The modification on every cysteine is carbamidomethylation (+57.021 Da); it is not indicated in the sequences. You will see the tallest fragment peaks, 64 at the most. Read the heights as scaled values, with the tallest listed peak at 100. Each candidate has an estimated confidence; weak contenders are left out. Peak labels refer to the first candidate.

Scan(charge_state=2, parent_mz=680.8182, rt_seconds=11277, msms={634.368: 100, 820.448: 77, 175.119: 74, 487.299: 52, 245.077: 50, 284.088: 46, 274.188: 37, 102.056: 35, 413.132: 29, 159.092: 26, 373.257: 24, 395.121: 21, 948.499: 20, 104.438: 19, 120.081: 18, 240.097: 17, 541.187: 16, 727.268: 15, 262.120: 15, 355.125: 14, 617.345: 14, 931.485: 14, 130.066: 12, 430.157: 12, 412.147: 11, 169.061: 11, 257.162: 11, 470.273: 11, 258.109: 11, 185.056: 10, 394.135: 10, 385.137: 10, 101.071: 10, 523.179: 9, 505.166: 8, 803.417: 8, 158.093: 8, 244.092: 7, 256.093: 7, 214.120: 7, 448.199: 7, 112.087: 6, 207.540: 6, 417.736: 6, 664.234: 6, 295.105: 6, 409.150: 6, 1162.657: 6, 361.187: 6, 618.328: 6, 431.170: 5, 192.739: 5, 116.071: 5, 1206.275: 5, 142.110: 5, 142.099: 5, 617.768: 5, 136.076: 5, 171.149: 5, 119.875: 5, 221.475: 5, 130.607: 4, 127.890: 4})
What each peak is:
175.12: y1 +R
274.19: y2 +V
373.26: y3 +V
487.30: y4 +N
634.37: y5 +F
820.45: y6 +W
948.50: y7 +Q
169.06: b2 +(-17.03)-QG
284.09: b3 +D
413.13: b4 +E
541.19: b5 +Q
727.27: b6 +W
158.09: y1-NH3
257.16: y2-NH3
470.27: y4-NH3
617.35: y5-NH3
803.42: y6-NH3
931.49: y7-NH3
395.12: b4-H2O
523.18: b5-H2O
256.09: a3
385.14: a4
214.12: int NV
240.10: int EQ-H2O
245.08: int DE
258.11: int EQ
262.12: int FN
361.19: int FNV
430.16: int GDEQ
448.20: int WFN
101.07: imm. Q
102.06: imm. E
112.09: imm. R-NH3
120.08: imm. F
159.09: imm. W
Possible sequences:
1. (-17.03)-QGDEQWFNVVR: very high
PTMs: cyclisation to pyroglutamate on the N-terminus | Elemental formula: C61H85N17O19 | Precursor error: +0.8 ppm | Matched intensity: 81% | Backbone bonds with an ion: 9 of 10 | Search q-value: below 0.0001 | Protein match: General L-amino acid-binding periplasmic protein AapJ (aapJ_2, A0ABR4RI95) | Stretches of unproven order: Q1-G2

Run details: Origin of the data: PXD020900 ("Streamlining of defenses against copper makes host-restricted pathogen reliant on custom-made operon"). Species of origin: Bordetella bronchiseptica. The sample: material: cells; medium: Stainer-Scholte medium. Enzyme: trypsin. Note that the instrument was Q Exactive.